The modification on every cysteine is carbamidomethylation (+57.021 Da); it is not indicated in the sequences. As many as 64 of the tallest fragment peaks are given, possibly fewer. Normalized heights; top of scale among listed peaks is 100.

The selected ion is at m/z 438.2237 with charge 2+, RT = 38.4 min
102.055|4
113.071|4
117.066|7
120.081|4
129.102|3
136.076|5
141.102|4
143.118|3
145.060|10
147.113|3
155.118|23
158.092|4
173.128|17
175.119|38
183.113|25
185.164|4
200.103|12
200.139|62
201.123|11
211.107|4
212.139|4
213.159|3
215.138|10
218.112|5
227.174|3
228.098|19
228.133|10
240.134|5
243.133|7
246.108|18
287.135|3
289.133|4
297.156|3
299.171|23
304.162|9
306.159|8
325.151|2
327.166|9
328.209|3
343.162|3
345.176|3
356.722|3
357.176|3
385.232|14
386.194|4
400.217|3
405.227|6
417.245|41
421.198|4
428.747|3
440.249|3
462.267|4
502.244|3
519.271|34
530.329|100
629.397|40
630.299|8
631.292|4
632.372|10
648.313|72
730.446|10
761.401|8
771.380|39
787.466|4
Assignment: NLENVMR
Estimated confidence: confident
Could also be: none found
Monoisotopic mass: 874.4331 Da | Share of listed intensity explained: 34% | Cleavages seen: 6 of 6 | Protein: W2 domain-containing protein (Mp_1g04800, A0AAF6ALK0) | Residues: 123-129 | Taxon: Marchantia polymorpha | Precursor neutral mass: 874.433 Da | Order not fixed by the main ion series: none
Assignments:
- 102.055: imm. E
- 158.092: y1-NH3
- 175.119: y1
- 200.139: a2
- 211.107: b2-NH3
- 228.133: b2
- 289.133: y2-NH3
- 306.159: y2
- 325.151: internal ENV-H2O
- 343.162: internal ENV
- 357.176: b3
- 405.227: y3
- 502.244: y4-NH3
- 519.271: y4
- 630.299: y5-H2O
- 631.292: y5-NH3
- 648.313: y5
- 761.401: y6

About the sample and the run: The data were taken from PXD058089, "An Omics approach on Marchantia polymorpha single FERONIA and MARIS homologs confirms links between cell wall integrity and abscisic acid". The sample was prepared from Marchantia polymorpha. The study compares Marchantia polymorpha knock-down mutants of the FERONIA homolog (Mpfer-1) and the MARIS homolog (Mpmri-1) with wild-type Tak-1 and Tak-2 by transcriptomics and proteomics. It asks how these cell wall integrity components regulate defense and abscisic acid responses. The sample: run type: fraction series; material: thallus with rhizoids; pooled conditions: Tak-1, Tak-2, Mpfer-1, Mpmri-1; extract: strong cation exchange fractionation; fraction: SCX fraction 6. The sample was digested using trypsin. Acquired on Q Exactive Plus with HCD.